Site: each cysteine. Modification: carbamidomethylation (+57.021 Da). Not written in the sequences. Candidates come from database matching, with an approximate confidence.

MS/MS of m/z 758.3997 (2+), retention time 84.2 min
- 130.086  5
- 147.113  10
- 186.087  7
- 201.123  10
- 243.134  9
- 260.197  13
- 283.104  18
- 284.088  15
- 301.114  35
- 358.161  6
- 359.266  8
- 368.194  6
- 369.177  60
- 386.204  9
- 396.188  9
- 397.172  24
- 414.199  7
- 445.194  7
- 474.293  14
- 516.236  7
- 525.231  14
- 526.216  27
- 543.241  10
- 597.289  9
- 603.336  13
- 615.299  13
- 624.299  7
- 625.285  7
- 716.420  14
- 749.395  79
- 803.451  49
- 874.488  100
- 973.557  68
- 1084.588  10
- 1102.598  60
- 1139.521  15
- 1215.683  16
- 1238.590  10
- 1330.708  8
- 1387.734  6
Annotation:
- y_8, 874.488
- precursor-H2O++, 749.395
- y_9, 973.557
- y_10, 1102.598
- y_7, 803.451
- b_3, 301.114
- b_5-NH3, 526.216
- b_4-NH3, 397.172
- b_3-H2O, 283.104
- y_11, 1215.683
- b_3-NH3, 284.088
- b_11-H2O, 1139.521
- y_4, 474.293
- y_6, 716.420
- b_5-H2O, 525.231
- y_5, 603.336
- y_2, 260.197
- y_1, 147.113
- internal SL, 201.123
- y_10-H2O, 1084.588
- b_5, 543.241
- b_12-H2O, 1238.590
- internal IE, 243.134
- b_4-H2O, 396.188
- a_4, 386.204
- y_12, 1330.708
- y_3, 359.266
- b_6-NH3, 625.285
- b_6-H2O, 624.299
- b_4, 414.199
- b_2, 186.087
- internal SLED, 445.194
- internal DIE, 358.161
- y_13, 1387.734
- y_1-NH3, 130.086
Likeliest peptide: QGDIEVASLEDVIK
P(correct): 0.99
Close rivals: n/a
Modifications: none
Chemical formula: C65H110N16O25
Precursor error: +1.3 ppm
Matched intensity: 88%
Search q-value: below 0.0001
From protein: Protein TIC 22-like, chloroplastic (KIW84_071927, A0A9D4VM10)
Residues: 229-242
Observed mass: 1514.785 Da

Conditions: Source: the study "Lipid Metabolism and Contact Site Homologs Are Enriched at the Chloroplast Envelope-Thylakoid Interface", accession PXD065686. This sample is of Lathyrus oleraceus origin. Recorded for this sample: material: chloroplast membrane fraction; extract: sucrose gradient membrane fraction, in-gel tryptic digest. The proteins underwent trypsin digestion. Mass spectrometer used: Orbitrap Eclipse.